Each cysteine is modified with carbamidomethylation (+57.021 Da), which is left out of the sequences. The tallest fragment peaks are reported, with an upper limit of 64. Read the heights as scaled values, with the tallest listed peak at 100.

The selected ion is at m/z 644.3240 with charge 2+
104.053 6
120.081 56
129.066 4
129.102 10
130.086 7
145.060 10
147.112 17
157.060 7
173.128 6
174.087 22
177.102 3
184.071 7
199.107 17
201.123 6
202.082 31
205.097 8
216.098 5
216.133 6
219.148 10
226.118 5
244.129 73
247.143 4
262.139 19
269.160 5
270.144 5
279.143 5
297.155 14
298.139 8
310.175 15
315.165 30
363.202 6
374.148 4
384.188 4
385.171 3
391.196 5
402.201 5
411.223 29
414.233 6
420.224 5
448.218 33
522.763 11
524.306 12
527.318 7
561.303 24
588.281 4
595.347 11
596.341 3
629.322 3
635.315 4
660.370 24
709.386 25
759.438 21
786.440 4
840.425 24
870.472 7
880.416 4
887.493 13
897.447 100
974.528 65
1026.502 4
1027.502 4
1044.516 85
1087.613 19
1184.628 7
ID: SGVFGMNALTYK
Chance of being right: 99%
Modified residues: none; Matched intensity: 59%; Backbone bonds with an ion: 10 of 11; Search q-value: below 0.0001; Protein match: Alpha-amylase (NEZAVI_LOCUS2997, A0A9P0EBX9); Organism: Nezara viridula; Observed mass: 1286.633 Da
Peak labels: immonium M 104.05; immonium F 120.08; y1-18 129.10; y1-17 130.09; b2 145.06; y1 147.11; internal FG-28 177.10; internal FG 205.10; a3 216.13; internal VF-28 219.15; b3-18 226.12; b3 244.13; internal VF 247.14; y2 310.18; a4 363.20; internal GMNA 374.15; b4 391.20; y3 411.22; a5 420.22; b5 448.22; y9^2 522.76; y4 524.31; y5 595.35; parent-18^2 635.32; y6 709.39; y7 840.43; y8-17 880.42; y8 897.45; y9-18 1026.50; y9-18 M+1 1027.50; y9 1044.52
Another precursor seems to contribute: NSLSQVVLWDK [z=2] - b2 202.08; y2 262.14; b3 315.17; y4 561.30; b6 629.32; y5 660.37; y6 759.44; y7 887.49; y8 974.53; y9 1087.61

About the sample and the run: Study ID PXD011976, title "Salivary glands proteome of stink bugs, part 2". The sample was obtained from Nezara viridula. Recorded for this sample: material: salivary glands; sex and stage: mature female; extract: soluble protein extract, trypsin digest. Digested with trypsin. Instrument: Q Exactive Plus.